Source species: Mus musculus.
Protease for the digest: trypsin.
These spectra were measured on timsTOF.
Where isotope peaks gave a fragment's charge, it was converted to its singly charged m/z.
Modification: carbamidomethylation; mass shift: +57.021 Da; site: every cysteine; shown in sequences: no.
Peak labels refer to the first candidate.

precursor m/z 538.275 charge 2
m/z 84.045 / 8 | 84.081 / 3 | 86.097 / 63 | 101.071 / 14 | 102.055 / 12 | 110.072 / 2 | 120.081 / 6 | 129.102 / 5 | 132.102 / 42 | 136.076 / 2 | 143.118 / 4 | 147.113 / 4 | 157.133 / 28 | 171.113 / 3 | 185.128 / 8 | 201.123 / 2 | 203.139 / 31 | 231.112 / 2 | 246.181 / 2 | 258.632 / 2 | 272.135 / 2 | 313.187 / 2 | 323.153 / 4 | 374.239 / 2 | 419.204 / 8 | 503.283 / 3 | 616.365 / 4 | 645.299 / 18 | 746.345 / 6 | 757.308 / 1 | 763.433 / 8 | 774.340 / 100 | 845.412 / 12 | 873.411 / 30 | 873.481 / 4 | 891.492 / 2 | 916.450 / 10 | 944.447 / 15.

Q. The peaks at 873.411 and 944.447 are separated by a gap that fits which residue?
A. The residue matching the gap of 71.036 is alanine (A), residue mass 71.037.

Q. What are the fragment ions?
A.
132.102	y1 +I
203.139	y2 +A
272.135	b2 +RD
419.204	b3 +F
258.632	b4^2+ +P
645.299	b5 +E
323.153	b5^2+
774.340	b6 +E
873.411	b7 +V
944.447	b8 +A
185.128	y2-H2O
757.308	b6-NH3
746.345	a6
845.412	a7
916.450	a8
143.118	VA-CO internal
171.113	VA internal
84.045	immonium E-H2O
86.097	immonium L/I
102.055	immonium E
120.081	immonium F

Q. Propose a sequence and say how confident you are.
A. RDFPEEVAI (confidence 99%)

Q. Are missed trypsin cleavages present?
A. Yes; the enzyme missed 1, after R1.

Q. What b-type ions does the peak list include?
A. b2, b3, b4, b5, b6, b7 and b8.

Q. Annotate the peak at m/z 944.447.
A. m/z 944.447 is b8: the first 8 residues (RDFPEEVA), charge 1+.